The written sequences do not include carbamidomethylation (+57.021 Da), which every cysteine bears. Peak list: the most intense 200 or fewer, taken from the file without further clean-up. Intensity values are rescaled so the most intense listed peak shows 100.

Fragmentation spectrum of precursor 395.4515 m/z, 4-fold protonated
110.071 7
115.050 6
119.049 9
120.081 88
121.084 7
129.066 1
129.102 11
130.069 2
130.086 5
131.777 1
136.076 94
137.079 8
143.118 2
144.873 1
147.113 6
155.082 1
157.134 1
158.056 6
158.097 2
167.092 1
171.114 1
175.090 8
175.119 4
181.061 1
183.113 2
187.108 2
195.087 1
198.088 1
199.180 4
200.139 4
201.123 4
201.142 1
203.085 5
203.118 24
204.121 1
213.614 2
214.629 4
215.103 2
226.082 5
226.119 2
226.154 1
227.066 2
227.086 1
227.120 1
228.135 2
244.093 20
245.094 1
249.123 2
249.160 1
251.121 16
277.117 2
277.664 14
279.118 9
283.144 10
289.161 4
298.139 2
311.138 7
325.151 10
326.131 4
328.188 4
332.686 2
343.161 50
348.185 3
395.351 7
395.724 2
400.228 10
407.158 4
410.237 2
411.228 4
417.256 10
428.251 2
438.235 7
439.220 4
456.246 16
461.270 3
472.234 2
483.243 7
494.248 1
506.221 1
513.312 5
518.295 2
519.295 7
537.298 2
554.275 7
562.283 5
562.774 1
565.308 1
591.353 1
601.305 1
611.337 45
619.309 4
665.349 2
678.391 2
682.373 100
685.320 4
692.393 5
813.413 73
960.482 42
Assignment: QDVIYFMAGHNRK [firm]
Mods: none
Chemical formula: C70H107N21O19S
Precursor mass error: -0.2 ppm
Share of listed intensity explained: 79%
Backbone bonds with an ion: 10 of 12
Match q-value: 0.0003
Protein: Histidine kinase/HSP90-like ATPase domain-containing protein (NEMVEDRAFT_v1g181671, A7RT97)
Location: 551-563
Protein's organism: Nematostella vectensis
Observed mass: 1577.777 Da
Peak labels:
110.07: imm. H
120.08: imm. F
121.08: imm. F isotope
129.07: internal AG
129.10: y1-H2O
130.09: y1-NH3
136.08: imm. Y
137.08: imm. Y isotope
147.11: y1
167.09: internal GH-CO
175.09: internal MA-CO
187.11: internal DV-CO
195.09: internal GH
203.09: internal MA
215.10: internal DV
226.08: b2-H2O
227.07: b2-NH3
244.09: b2
245.09: b2 isotope
251.12: internal FM-CO
277.66: y4^2+
279.12: internal FM
283.14: internal YF-CO
311.14: internal YF
325.15: b3-H2O
326.13: b3-NH3
328.19: internal DVI
343.16: b3
400.23: y3-NH3
417.26: y3
428.25: a4
438.24: b4-H2O
439.22: b4-NH3
456.25: b4
472.23: y8-NH3^2+
611.34: y5
619.31: b5
665.35: y6-NH3
682.37: y6
813.41: y7
960.48: y8

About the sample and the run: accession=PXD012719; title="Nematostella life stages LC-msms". The sample material stems from Nematostella vectensis. Protein cleavage by trypsin. What were the spectra measured on? Q Exactive. Fragment peaks have been charge-reduced to 1+ wherever their charge could be determined.